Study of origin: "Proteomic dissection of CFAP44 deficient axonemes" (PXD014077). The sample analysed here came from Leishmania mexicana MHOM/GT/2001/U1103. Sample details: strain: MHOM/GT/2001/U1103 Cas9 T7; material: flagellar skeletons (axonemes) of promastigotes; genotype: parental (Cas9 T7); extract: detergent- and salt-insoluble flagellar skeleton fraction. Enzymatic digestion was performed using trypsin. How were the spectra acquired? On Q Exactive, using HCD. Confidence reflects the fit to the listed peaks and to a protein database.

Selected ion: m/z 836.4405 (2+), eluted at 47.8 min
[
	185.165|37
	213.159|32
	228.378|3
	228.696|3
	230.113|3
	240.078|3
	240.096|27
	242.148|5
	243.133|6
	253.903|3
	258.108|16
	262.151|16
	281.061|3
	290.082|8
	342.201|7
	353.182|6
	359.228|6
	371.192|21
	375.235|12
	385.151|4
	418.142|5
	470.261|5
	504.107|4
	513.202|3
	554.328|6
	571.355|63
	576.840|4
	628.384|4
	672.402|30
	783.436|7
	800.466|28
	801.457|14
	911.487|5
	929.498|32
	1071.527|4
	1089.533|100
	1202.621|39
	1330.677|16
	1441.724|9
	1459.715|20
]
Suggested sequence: VLEQLC(cam)EQTPVLSR 99%
Mods: carbamidomethylation on C6
Calculated mass: 1670.8662 Da
Explained intensity: 89%
Source protein: Large ribosomal subunit protein uL5 (LMXM_04_0470, E9AK29)
Taxon: Leishmania mexicana
Observed mass: 1670.866 Da
Order not shown by the fragments: V1-L2, P10-V11, S13-R14
Peak assignments:
[
	185.165|37 = a2
	213.159|32 = b2
	228.378|3 = n/a
	228.696|3 = n/a
	230.113|3 = internal QT
	240.078|3 = n/a
	240.096|27 = internal EQ-H2O
	242.148|5 = internal QL
	243.133|6 = internal LE
	253.903|3 = n/a
	258.108|16 = internal EQ
	262.151|16 = y2
	281.061|3 = n/a
	290.082|8 = internal C(cam)E
	342.201|7 = b3
	353.182|6 = internal LEQ-H2O
	359.228|6 = n/a
	371.192|21 = internal LEQ
	375.235|12 = y3
	385.151|4 = n/a
	418.142|5 = n/a
	470.261|5 = b4
	504.107|4 = n/a
	513.202|3 = n/a
	554.328|6 = y5-NH3
	571.355|63 = y5
	576.840|4 = n/a
	628.384|4 = n/a
	672.402|30 = y6
	783.436|7 = y7-NH3
	800.466|28 = y7
	801.457|14 = n/a
	911.487|5 = y8-H2O
	929.498|32 = y8
	1071.527|4 = y9-H2O
	1089.533|100 = y9
	1202.621|39 = y10
	1330.677|16 = y11
	1441.724|9 = n/a
	1459.715|20 = y12
]